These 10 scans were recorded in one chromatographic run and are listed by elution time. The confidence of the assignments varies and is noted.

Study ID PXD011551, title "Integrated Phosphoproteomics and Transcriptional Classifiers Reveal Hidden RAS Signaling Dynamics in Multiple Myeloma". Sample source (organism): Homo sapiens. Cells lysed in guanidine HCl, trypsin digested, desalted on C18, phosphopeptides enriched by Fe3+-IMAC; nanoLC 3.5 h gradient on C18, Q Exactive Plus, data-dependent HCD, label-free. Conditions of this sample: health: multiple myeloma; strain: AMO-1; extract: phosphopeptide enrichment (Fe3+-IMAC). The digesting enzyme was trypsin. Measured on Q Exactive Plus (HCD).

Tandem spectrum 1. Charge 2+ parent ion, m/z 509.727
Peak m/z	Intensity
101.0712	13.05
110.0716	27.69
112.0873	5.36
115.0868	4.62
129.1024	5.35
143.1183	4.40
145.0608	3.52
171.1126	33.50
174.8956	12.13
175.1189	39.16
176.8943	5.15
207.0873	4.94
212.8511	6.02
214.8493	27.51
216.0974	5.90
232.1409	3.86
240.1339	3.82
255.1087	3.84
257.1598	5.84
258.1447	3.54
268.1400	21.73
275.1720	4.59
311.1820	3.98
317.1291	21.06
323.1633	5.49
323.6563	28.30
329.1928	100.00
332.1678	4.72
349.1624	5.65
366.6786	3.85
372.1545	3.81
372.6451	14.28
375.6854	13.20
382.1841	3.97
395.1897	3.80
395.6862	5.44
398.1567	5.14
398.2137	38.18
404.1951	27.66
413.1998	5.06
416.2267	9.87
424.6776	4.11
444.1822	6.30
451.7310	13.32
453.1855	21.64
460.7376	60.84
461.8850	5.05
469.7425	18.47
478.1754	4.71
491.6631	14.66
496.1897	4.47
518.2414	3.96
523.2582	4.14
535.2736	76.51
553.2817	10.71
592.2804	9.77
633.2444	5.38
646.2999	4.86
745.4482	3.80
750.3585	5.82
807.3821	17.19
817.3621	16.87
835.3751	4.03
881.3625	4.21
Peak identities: 175.1189 (y1) | 232.1409 (y2) | 329.1928 (y3) | 496.1897 (y4) | 633.2444 (y5) | 317.1291 (y5^2) | 424.6776 (y7^2) | 453.1855 (y8^2) | 171.1126 (b2) | 258.1447 (b3) | 523.2582 (b5) | 311.1820 (y3-H2O) | 398.2137 (y4-H3PO4) | 478.1754 (y4-H2O) | 535.2736 (y5-H3PO4) | 268.1400 (y5-H3PO4^2) | 332.1678 (y6-H3PO4^2) | 372.1545 (y6-H2O^2) | 372.6451 (y6-NH3^2) | 750.3585 (y7-H3PO4) | 375.6854 (y7-H3PO4^2) | 807.3821 (y8-H3PO4) | 404.1951 (y8-H3PO4^2) | 444.1822 (y8-H2O^2) | 240.1339 (b3-H2O) | 592.2804 (b6-H3PO4) | 143.1183 (a2) | 460.7376 (precursor-H3PO4^2) | 145.0608 (int GS) | 216.0974 (int SQ) | 101.0712 (Imm-Q) | 110.0716 (Imm-H) | 112.0873 (Imm-R-NH3)
Match: LGSQHS(+79.97)PGR, very high, 99%
Formula: C38H64N15O16P | Calculated mass: 1017.4393 Da

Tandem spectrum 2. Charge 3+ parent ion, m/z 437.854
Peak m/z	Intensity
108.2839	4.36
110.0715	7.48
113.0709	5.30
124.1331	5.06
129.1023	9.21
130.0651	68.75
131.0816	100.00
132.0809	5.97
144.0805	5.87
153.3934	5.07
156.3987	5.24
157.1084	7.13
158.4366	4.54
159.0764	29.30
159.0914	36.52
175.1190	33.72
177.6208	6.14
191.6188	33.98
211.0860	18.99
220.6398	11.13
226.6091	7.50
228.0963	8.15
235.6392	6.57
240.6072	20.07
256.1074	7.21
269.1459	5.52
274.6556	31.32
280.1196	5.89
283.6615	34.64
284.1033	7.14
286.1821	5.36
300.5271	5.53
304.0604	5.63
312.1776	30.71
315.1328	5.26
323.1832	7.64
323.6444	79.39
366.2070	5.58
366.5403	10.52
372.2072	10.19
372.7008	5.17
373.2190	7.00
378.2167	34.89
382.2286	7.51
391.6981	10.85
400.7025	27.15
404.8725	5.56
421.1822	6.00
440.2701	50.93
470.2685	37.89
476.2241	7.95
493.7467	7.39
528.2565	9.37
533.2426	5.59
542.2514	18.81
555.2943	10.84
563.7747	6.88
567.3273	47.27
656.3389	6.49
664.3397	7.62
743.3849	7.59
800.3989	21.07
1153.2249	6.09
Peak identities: 440.2701 (y3) | 220.6398 (y3^2) | 555.2943 (y4) | 656.3389 (y5) | 743.3849 (y6) | 800.3989 (y7) | 400.7025 (y7^2) | 493.7467 (y8^2) | 159.0764 (b2) | 129.1023 (y1-H2O) | 286.1821 (y2-NH3) | 269.1459 (y4-H2O^2) | 391.6981 (y7-H2O^2) | 528.2565 (y9-H3PO4^2) | 563.7747 (y10-H3PO4^2) | 228.0963 (b3-H3PO4) | 131.0816 (a2) | 110.0715 (Imm-H) | 159.0914 (Imm-W)
Match: SAS(+79.97)WGSTDHRK, very high, 99%
Formula: C51H79N18O21P | Calculated mass: 1310.5405 Da

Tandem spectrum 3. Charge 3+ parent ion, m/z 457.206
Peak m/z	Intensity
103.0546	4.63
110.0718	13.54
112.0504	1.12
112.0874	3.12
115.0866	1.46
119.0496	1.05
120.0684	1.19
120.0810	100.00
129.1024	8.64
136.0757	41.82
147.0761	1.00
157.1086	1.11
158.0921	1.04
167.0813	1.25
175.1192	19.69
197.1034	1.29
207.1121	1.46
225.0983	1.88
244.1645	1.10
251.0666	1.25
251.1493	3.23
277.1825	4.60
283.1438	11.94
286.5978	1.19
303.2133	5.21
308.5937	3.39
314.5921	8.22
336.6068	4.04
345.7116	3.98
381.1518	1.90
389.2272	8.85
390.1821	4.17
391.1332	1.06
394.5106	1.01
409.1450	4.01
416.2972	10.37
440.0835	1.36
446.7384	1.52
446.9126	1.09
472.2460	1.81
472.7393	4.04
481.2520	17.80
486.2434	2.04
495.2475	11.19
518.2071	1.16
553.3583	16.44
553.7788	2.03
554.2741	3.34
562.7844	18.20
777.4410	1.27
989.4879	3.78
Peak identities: 175.1192 (y1) | 303.2133 (y2) | 416.2972 (y3) | 553.3583 (y4) | 277.1825 (y4^2) | 345.7116 (y5^2) | 777.4410 (y6) | 389.2272 (y6^2) | 446.7384 (y7^2) | 157.1086 (y1-H2O) | 158.0921 (y1-NH3) | 481.2520 (y8-H3PO4^2) | 562.7844 (y9-H3PO4^2) | 283.1438 (a2) | 197.1034 (int SH-CO) | 225.0983 (int SH) | 251.1493 (int HL) | 110.0718 (Imm-H) | 112.0874 (Imm-R-NH3) | 120.0810 (Imm-F) | 136.0757 (Imm-Y)
Match: FYS(+79.97)DSHHLKR, very high, 99%
Formula: C58H85N18O19P | Calculated mass: 1368.5976 Da

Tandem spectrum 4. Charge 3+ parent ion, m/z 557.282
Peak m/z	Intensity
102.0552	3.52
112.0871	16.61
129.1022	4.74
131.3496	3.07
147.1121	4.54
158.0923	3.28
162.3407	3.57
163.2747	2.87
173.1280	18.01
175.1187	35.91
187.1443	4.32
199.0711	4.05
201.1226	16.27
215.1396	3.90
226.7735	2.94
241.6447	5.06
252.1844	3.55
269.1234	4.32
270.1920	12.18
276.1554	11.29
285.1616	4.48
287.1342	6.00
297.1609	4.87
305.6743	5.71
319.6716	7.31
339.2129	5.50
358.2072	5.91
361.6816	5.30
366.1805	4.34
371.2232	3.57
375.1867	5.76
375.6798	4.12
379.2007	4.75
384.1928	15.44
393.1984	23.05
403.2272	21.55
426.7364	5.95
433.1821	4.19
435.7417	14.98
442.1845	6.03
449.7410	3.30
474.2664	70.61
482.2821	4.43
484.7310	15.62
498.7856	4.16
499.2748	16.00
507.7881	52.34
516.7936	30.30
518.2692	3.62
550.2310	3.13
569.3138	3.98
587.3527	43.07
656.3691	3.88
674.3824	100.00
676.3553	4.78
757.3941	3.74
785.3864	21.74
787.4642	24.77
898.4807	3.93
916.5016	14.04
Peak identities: 175.1187 (y1) | 403.2272 (y3) | 474.2664 (y4) | 587.3527 (y5) | 674.3824 (y6) | 787.4642 (y7) | 916.5016 (y8) | 442.1845 (b7^2) | 158.0923 (y1-NH3) | 287.1342 (y2-NH3) | 656.3691 (y6-H2O) | 482.2821 (b4-H3PO4) | 241.6447 (b4-H3PO4^2) | 569.3138 (b5-H3PO4) | 285.1616 (b5-H3PO4^2) | 785.3864 (b7-H3PO4) | 393.1984 (b7-H3PO4^2) | 433.1821 (b7-H2O^2) | 898.4807 (b8-H3PO4) | 449.7410 (b8-H3PO4^2) | 173.1280 (int IS-CO) | 201.1226 (int IS) | 102.0552 (Imm-E) | 112.0871 (Imm-R-NH3)
Match: RKQS(+79.97)SSEISLAVER, moderate, 80%; alternatively RKQSS(+79.97)SEISLAVER, very low, 15%
Positional isomers that this scan does not fully resolve.

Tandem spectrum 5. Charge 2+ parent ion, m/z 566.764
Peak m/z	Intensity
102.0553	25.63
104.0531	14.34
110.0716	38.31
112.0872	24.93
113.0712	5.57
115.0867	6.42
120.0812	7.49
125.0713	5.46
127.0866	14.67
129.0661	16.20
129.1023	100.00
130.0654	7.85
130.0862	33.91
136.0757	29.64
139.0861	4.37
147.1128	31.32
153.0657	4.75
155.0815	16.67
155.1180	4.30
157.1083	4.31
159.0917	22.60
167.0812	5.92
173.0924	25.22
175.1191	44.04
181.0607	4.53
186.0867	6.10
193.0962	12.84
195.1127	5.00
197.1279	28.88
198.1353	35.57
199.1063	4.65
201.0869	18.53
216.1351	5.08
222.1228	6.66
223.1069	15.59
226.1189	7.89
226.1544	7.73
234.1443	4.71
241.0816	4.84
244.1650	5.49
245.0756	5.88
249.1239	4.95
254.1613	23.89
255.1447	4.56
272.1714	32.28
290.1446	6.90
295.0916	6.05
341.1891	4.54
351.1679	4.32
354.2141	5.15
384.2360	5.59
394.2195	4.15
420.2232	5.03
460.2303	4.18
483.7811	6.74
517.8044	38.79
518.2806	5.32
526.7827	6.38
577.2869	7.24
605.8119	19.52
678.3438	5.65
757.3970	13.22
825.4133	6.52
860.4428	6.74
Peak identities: 147.1128 (y1) | 254.1613 (b2) | 341.1891 (b3) | 129.1023 (y1-H2O) | 130.0862 (y1-NH3) | 757.3970 (b7-H3PO4) | 104.0531 (Imm-M) | 112.0872 (Imm-R-NH3) | 136.0757 (Imm-Y)
Match: RPSYT(+79.97)LGMK, low, 60%; alternatively RPS(+79.97)YTLGMK, very low, 30%
Positional isomers that this scan does not fully resolve.

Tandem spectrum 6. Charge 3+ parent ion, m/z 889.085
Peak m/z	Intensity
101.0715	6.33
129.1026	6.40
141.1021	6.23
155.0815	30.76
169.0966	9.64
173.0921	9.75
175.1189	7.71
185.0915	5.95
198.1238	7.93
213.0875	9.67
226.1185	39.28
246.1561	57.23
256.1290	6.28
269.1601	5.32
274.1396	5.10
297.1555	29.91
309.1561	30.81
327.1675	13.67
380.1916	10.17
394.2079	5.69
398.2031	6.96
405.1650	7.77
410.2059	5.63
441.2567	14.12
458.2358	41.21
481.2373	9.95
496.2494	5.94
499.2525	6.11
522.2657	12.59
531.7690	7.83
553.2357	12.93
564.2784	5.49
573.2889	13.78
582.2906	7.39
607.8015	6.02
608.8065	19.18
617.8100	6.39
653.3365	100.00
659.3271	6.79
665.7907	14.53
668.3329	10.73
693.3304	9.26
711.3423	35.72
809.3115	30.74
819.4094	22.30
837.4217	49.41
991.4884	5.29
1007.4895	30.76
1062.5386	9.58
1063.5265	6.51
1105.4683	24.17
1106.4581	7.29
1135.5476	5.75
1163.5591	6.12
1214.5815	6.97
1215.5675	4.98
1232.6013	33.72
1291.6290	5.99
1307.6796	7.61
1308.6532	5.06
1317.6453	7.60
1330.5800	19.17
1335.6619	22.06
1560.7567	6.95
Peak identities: 175.1189 (y1) | 246.1561 (y2) | 458.2358 (y4) | 809.3115 (y7) | 405.1650 (y7^2) | 1105.4683 (y10) | 553.2357 (y10^2) | 1330.5800 (y13) | 665.7907 (y13^2) | 441.2567 (b5) | 653.3365 (b7) | 327.1675 (b7^2) | 837.4217 (b9) | 991.4884 (b11) | 496.2494 (b11^2) | 1062.5386 (b12) | 531.7690 (b12^2) | 1163.5591 (b13) | 582.2906 (b13^2) | 617.8100 (b14^2) | 1335.6619 (b15) | 668.3329 (b15^2) | 1560.7567 (b18) | 711.3423 (y7-H3PO4) | 1007.4895 (y10-H3PO4) | 1135.5476 (y12-H3PO4) | 1232.6013 (y13-H3PO4) | 819.4094 (b9-H2O) | 410.2059 (b9-H2O^2) | 573.2889 (b13-H2O^2) | 608.8065 (b14-H2O^2) | 1317.6453 (b15-H2O) | 659.3271 (b15-H2O^2) | 141.1021 (int AP-CO) | 155.0815 (int PG) | 169.0966 (int AP) | 173.0921 (int AT) | 185.0915 (int PS) | 198.1238 (int QP-CO) | 213.0875 (int PD) | 226.1185 (int QP) | 256.1290 (int TPG) | 274.1396 (int TAT) | 297.1555 (int PAQ) | 394.2079 (int PAQP) | 398.2031 (int PGATA) | 481.2373 (int PAQPS) | 499.2525 (int PGATAT) | 522.2657 (int PGAPAQ) | 101.0715 (Imm-Q)
Match: VRGGAPDPSPGATATPGAPAQPSS(+79.97)PDAR, high, 85%; alternatively VRGGAPDPSPGATATPGAPAQPS(+79.97)SPDAR, very low, 10%
Positional isomers that this scan does not fully resolve.
Formula: C108H174N35O42P | Calculated mass: 2664.2293 Da

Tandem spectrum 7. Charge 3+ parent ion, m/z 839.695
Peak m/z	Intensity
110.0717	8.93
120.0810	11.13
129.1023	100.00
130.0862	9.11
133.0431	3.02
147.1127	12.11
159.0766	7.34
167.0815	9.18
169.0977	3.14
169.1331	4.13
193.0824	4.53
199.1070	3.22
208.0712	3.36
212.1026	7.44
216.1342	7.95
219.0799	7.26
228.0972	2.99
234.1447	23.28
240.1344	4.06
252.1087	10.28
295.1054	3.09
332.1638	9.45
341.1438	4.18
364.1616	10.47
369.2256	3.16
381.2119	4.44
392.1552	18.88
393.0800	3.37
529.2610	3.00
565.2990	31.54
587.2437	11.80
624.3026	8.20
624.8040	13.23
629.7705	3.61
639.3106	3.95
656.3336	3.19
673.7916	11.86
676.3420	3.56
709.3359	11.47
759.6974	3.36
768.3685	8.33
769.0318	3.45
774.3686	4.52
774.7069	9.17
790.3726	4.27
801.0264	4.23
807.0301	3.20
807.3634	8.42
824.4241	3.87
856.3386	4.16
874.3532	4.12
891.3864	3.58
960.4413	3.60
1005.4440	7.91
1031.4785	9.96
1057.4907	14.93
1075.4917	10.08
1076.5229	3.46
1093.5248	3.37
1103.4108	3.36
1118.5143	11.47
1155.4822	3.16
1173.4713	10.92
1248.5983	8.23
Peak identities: 147.1127 (y1) | 234.1447 (y2) | 381.2119 (y3) | 565.2990 (y5) | 1173.4713 (y10) | 587.2437 (y10^2) | 393.0800 (b3) | 1103.4108 (b10) | 129.1023 (y1-H2O) | 130.0862 (y1-NH3) | 216.1342 (y2-H2O) | 208.0712 (b2-H2O) | 295.1054 (b3-H3PO4) | 392.1552 (b4-H3PO4) | 891.3864 (b9-H3PO4) | 1005.4440 (b10-H3PO4) | 1118.5143 (b11-H3PO4) | 807.0301 (precursor-H3PO4^3) | 341.1438 (int PNE) | 120.0810 (Imm-F) | 807.3634 (precursor-H3PO4^3 13C)
Match: (-17.03)-QNS(+79.97)PAGNKENIKPNETS(+79.97)PSFSK, moderate, 75%; alternatively (-17.03)-QNS(+79.97)PAGNKENIKPNET(+79.97)SPSFSK, very low, 15%
Positional isomers that this scan does not fully resolve.

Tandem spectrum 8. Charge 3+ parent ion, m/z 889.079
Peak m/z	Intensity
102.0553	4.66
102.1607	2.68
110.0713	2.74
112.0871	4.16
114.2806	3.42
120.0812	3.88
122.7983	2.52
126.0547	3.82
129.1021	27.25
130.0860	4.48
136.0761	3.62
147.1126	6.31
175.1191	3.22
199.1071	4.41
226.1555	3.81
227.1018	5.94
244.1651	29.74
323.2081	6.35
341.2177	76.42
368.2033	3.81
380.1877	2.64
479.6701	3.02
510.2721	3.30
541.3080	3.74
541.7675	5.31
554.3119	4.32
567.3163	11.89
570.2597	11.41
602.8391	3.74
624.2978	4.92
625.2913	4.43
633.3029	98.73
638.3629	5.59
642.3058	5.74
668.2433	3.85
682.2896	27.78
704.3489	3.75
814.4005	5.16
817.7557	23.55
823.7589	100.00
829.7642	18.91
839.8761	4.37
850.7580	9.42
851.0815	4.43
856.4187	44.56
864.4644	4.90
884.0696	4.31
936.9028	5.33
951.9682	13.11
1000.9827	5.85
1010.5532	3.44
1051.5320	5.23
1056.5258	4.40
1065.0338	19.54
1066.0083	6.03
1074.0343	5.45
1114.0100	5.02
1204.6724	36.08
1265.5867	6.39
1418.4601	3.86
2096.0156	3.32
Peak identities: 147.1126 (y1) | 244.1651 (y2) | 341.2177 (y3) | 567.3163 (y5) | 554.3119 (y10^2) | 1204.6724 (y11) | 602.8391 (y11^2) | 668.2433 (b6) | 129.1021 (y1-H2O) | 130.0860 (y1-NH3) | 226.1555 (y2-H2O) | 323.2081 (y3-H2O) | 1051.5320 (y19-H3PO4^2) | 368.2033 (b4-H3PO4) | 570.2597 (b6-H3PO4) | 541.7675 (b10-H3PO4^2) | 682.2896 (b12-H3PO4^2) | 1114.0100 (b20-H3PO4^2) | 856.4187 (precursor-H3PO4^3) | 510.2721 (int PPPAF) | 638.3629 (int PPPAFK) | 102.0553 (Imm-E) | 112.0871 (Imm-R-NH3) | 120.0812 (Imm-F)
Match: RAAS(+79.97)SDQLRDNS(+79.97)PPPAFKPEPPK, moderate, 80%; alternatively RAASS(+79.97)DQLRDNS(+79.97)PPPAFKPEPPK, very low, 10%
Positional isomers that this scan does not fully resolve.

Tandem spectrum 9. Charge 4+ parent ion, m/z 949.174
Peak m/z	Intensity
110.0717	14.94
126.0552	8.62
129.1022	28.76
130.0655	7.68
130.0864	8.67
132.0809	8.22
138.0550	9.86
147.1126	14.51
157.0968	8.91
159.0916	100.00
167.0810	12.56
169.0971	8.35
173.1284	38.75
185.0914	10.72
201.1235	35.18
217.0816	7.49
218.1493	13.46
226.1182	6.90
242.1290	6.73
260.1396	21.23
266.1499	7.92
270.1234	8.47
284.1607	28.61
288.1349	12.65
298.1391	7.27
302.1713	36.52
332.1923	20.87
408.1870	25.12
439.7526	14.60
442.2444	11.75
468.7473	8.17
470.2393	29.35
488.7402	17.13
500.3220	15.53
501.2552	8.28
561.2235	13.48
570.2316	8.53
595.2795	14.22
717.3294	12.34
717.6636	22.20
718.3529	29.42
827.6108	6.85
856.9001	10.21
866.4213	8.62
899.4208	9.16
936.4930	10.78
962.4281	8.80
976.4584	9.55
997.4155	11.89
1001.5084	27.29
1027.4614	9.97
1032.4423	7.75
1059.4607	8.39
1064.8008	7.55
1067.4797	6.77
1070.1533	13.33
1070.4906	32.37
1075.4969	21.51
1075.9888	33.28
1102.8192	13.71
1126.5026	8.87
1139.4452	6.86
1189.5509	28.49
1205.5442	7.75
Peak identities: 147.1126 (y1) | 218.1493 (y2) | 332.1923 (y3) | 1189.5509 (y10) | 595.2795 (y10^2) | 856.9001 (y15^2) | 1075.4969 (y19^2) | 717.3294 (y19^3) | 1102.8192 (y31^3) | 201.1235 (b2) | 302.1713 (b3) | 1126.5026 (b22^2) | 129.1022 (y1-H2O) | 130.0864 (y1-NH3) | 284.1607 (b3-H2O) | 470.2393 (b4-H2O) | 1032.4423 (b20-H2O^2) | 173.1284 (a2) | 157.0968 (int PS-CO) | 167.0810 (int PS-H2O) | 185.0914 (int PS) | 217.0816 (int SE) | 260.1396 (int TW-CO) | 270.1234 (int TW-H2O) | 288.1349 (int TW) | 110.0717 (Imm-H) | 159.0916 (Imm-W) | 717.6636 (y19^3 13C)
Match: SLTWPPSGS(+79.97)PSHAGTTPPENGLSEHPC(+57.02)ETEQINAK, low, 45%; alternatively SLTWPPSGSPSHAGTT(+79.97)PPENGLSEHPC(+57.02)ETEQINAK, very low, 20%; alternatively SLTWPPS(+79.97)GSPSHAGTTPPENGLSEHPC(+57.02)ETEQINAK, very low, 10%; alternatively SLTWPPSGSPS(+79.97)HAGTTPPENGLSEHPC(+57.02)ETEQINAK, very low, 10%
Positional isomers that this scan does not fully resolve.

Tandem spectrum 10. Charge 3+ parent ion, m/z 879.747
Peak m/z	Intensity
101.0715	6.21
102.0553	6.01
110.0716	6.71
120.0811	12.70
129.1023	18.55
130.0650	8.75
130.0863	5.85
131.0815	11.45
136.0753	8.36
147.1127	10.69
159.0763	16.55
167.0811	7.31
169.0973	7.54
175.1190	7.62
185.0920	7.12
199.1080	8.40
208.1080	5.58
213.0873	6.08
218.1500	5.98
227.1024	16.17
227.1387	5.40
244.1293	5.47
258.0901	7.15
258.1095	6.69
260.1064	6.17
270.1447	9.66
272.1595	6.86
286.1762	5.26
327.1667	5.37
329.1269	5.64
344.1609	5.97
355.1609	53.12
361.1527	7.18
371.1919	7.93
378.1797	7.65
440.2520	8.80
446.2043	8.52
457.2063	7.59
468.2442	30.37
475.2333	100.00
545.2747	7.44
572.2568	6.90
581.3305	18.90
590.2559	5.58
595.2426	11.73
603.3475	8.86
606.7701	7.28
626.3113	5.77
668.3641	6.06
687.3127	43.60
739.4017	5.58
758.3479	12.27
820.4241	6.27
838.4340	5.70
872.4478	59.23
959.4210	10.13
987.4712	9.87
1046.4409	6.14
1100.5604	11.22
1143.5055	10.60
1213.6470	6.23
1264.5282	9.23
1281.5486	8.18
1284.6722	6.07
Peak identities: 147.1127 (y1) | 218.1500 (y2) | 378.1797 (y3) | 475.2333 (y4) | 590.2559 (y5) | 687.3127 (y6) | 344.1609 (y6^2) | 758.3479 (y7) | 959.4210 (y9) | 1046.4409 (y10) | 1143.5055 (y11) | 572.2568 (y11^2) | 159.0763 (b2) | 272.1595 (b3) | 626.3113 (b6) | 739.4017 (b7) | 129.1023 (y1-H2O) | 130.0863 (y1-NH3) | 361.1527 (y3-NH3) | 606.7701 (y12-H3PO4^2) | 131.0815 (a2) | 329.1269 (int PC(+57.02)A) | 355.1609 (int PEQ) | 371.1919 (int EQI) | 457.2063 (int PSSNA) | 468.2442 (int IPEQ) | 581.3305 (int PEQII) | 668.3641 (int PEQIIS) | 101.0715 (Imm-Q) | 102.0553 (Imm-E)
Match: SAIPEQIISSTLSS(+79.97)PSSNAPDPC(+57.02)AK, moderate, 75%; alternatively SAIPEQIISSTLS(+79.97)SPSSNAPDPC(+57.02)AK, very low, 10%
Positional isomers that this scan does not fully resolve.